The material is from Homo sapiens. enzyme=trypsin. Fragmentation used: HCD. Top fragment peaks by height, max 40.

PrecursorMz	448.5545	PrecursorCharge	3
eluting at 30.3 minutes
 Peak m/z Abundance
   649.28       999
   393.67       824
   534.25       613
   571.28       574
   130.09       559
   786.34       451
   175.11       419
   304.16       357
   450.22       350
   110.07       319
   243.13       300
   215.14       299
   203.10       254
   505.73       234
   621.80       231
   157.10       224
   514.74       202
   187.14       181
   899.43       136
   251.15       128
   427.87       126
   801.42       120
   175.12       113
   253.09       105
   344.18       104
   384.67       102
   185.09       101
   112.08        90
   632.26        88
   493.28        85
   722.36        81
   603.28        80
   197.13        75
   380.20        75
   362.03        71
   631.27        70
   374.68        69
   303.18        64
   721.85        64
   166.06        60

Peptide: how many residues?
Residues: 11.

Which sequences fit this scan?
TTLEIHN[Deamidated]TEER
Estimated probability: 99%

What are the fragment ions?
immonium H = 110.07, a2 = 175.11, y1 = 175.12, b2-H2O = 185.09, internal-TL-CO = 187.14, internal-TL-H2O = 197.13, b2 = 203.10, internal-TL = 215.14, internal-LE = 243.13, internal-IH = 251.15, internal-HN[Deamidated] = 253.09, y2 = 304.16, internal-TLE = 344.18, internal-EIH = 380.20, y6-H2O++ = 384.67, y6++ = 393.67, y7++ = 450.22, internal-LEIH = 493.28, y8-H2O++ = 505.73, y8++ = 514.74, y4 = 534.25, y9++ = 571.28, y10++ = 621.80, y5-H2O = 631.27, y5-NH3 = 632.26, y5 = 649.28, y6 = 786.34, y7 = 899.43

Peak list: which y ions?
y1, y2, y4, y5, y6, y7, y8, y9 and y10.

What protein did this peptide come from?
Tyrosine-protein phosphatase non-receptor type 9 (PTPN9, P43378), residues 445 to 455.

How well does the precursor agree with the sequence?
The m/z calculates to 448.5528, so the error is +3.9 ppm.